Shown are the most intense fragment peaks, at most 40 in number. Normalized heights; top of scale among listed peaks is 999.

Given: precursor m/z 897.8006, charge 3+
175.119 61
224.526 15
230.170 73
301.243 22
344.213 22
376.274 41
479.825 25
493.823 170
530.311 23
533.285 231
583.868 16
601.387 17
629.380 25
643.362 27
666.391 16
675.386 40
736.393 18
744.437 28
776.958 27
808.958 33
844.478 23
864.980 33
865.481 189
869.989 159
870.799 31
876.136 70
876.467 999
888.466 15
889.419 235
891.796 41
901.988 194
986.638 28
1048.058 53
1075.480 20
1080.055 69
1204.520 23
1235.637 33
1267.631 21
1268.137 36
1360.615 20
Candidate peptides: {"[+229.1629]-GGSVVK[+229.1629]PM[+15.9949]TGVEADGPSDAGVMR": "98%"}
Modified residues: a TMT 6/10/11-plex tag on the N-terminus, a TMT 6/10/11-plex tag on K6 and oxidation on M8
Elemental formula: C107[13C]8H193N29[15N]2O38S2
Precursor mass error: +1.0 ppm
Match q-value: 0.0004
Protein: Phosphoribosylformylglycinamidine synthase subunit PurL (purL, A0ABX6NF98)
Protein positions: 668-690
Species: Oceanidesulfovibrio marinus
Measured neutral mass: 2690.380 Da
Peaks accounted for:
mz,ion
876.47,parent-CH4SO³⁺
889.42,y9
533.29,y5
901.99,b14²⁺
493.82,b6²⁺
230.17,tag ion
1080.06,b18²⁺
175.12,y1
891.80,parent-H2O³⁺
808.96,b12²⁺
986.64,b6
744.44,b11²⁺
629.38,b5
530.31,b4
844.48,b13²⁺
1204.52,y12
344.21,b2
1360.62,y14
1075.48,y11
601.39,a5
666.39,b9²⁺

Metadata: Organism(s): Oceanidesulfovibrio marinus. Recorded for this sample: run type: fraction series; strain: CS1; material: cells. enzyme=trypsin. For these measurements the instrument was Q Exactive Plus and fragmentation was done by HCD.